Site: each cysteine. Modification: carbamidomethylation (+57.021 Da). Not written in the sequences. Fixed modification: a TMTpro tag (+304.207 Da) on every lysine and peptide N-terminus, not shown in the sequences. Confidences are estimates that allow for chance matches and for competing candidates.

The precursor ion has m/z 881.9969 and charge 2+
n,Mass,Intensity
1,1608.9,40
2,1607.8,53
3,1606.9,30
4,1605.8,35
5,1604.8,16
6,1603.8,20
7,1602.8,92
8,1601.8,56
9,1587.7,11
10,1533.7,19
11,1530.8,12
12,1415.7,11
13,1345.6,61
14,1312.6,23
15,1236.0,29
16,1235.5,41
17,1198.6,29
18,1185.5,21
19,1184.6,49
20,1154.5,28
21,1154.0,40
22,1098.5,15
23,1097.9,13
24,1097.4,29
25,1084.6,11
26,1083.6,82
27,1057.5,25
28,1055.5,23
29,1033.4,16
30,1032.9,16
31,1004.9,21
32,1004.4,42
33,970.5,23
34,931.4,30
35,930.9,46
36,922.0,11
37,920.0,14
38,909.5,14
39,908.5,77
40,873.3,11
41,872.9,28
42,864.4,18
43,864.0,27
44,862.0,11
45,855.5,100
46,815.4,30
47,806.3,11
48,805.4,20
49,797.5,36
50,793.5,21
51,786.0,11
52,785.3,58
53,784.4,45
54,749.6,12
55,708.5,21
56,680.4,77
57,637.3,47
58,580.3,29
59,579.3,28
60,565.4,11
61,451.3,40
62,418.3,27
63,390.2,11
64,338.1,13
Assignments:
m/z 451.3: y1
m/z 579.3: y2
m/z 708.5: y3
m/z 855.5: y4
m/z 970.5: y5
m/z 1083.6: y6
m/z 1198.6: y7
m/z 1345.6: y8
m/z 418.3: b1
m/z 565.4: b2
m/z 680.4: b3
m/z 793.5: b4
m/z 908.5: b5
m/z 1055.5: b6
m/z 1184.6: b7
m/z 1312.6: b8
m/z 390.2: a1
m/z 872.9: precursor-H2O++
m/z 909.5: b5 isotope
m/z 1084.6: y6 isotope
m/z 1185.5: b7 isotope
Proposed sequence: LFDLDFEQK
Est. probability: 0.99
Lower-ranked matches: none
Modifications: only the fixed ones
Elemental formula: C70[13C]14H129N13[15N]4O23
Calculated mass: 1761.9798 Da
Matched intensity: 39%
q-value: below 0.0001
Protein: Acetylornithine aminotransferase (KY5_0302, A0A291Q0Q5)
Location: 291-299
Taxon: Streptomyces formicae
Neutral mass: 1761.979 Da
Order not shown by the fragments: none

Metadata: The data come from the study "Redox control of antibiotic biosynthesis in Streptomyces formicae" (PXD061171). Organism: Streptomyces formicae. Experimental condition: material: whole-cell biomass; medium: SFM agar; time: 5 days growth. Enzymatic digestion was performed using trypsin. These are CID spectra acquired on Orbitrap Eclipse. Expect fragment mass errors of up to 0.5 m/z.